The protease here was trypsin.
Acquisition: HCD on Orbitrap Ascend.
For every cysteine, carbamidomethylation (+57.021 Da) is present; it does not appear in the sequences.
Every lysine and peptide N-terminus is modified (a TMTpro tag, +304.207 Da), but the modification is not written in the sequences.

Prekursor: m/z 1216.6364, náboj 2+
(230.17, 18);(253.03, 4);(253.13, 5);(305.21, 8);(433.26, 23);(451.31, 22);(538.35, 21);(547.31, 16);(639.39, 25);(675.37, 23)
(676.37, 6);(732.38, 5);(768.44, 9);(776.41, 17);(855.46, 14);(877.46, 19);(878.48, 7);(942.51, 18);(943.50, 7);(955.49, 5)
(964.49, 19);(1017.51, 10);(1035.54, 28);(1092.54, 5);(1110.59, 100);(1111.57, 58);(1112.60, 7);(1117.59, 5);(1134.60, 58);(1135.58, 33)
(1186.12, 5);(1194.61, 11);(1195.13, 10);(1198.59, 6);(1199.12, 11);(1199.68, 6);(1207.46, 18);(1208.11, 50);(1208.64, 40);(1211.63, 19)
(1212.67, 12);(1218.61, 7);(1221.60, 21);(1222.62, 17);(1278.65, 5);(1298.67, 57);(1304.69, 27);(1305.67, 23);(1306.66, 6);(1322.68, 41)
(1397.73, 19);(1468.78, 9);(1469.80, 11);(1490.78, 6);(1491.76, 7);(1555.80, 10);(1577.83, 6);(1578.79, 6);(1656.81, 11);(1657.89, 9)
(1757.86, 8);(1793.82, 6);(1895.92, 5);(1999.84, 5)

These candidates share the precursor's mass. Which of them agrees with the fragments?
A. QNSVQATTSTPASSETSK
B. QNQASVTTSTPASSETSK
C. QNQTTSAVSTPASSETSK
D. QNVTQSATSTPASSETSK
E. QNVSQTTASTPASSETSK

C fits best.

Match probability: 99%
Ions assigned:
305.21: intact tag
433.26: b1
451.31: y1
538.35: y2
547.31: b2
639.39: y3
675.37: b3
768.44: y4
776.41: b4
855.46: y5
877.46: b5
942.51: y6
943.50: y16 2+
964.49: b6
1017.51: b7-H2O
1035.54: b7
1110.59: y8
1117.59: b8-NH3
1134.60: b8
1194.61: y9-NH3
1208.11: parent-NH3 2+
1211.63: y9
1298.67: y10
1304.69: b10-H2O
1305.67: b10-NH3
1322.68: b10
1397.73: y11
1468.78: y12
1490.78: b12
1555.80: y13
1577.83: b13